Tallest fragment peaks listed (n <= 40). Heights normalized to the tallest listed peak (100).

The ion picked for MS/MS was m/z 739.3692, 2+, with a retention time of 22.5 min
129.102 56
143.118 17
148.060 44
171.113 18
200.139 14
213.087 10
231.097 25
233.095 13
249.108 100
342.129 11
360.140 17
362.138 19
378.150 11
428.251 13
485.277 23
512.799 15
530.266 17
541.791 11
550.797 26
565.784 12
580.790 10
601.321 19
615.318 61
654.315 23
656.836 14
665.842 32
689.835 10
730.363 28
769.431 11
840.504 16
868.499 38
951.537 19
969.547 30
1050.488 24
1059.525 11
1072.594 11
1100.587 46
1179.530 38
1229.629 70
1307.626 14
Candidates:
- VAKEARNVTMETE (99%)
Calculated monoisotopic mass: 1476.7242 Da
Matched intensity: 84%
Taxon: Homo sapiens
Observed mass: 1476.724 Da
Order not fixed by the main ion series: A5-N7
Peak annotations:
148.060: y1
249.108: y2
378.150: y3
1050.488: y9
1179.530: y10
1307.626: y11
654.315: y11(2+)
689.835: y12(2+)
171.113: b2
428.251: b4
769.431: b7
868.499: b8
969.547: b9
485.277: b9(2+)
1100.587: b10
550.797: b10(2+)
1229.629: b11
615.318: b11(2+)
665.842: b12(2+)
231.097: y2-H2O
360.140: y3-H2O
951.537: b9-H2O
541.791: b10-H2O(2+)
656.836: b12-H2O(2+)
143.118: a2
840.504: a8
1072.594: a10
730.363: precursor-H2O(2+)
200.139: int. AK
233.095: int. TM
362.138: int. TME

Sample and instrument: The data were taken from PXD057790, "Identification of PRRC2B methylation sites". Taxonomy: Homo sapiens. Conditions of this sample: strain: HEK 293T; extract: chymotrypsin digest. Digestion of the proteins employed chymotrypsin. Acquired on Q Exactive with HCD.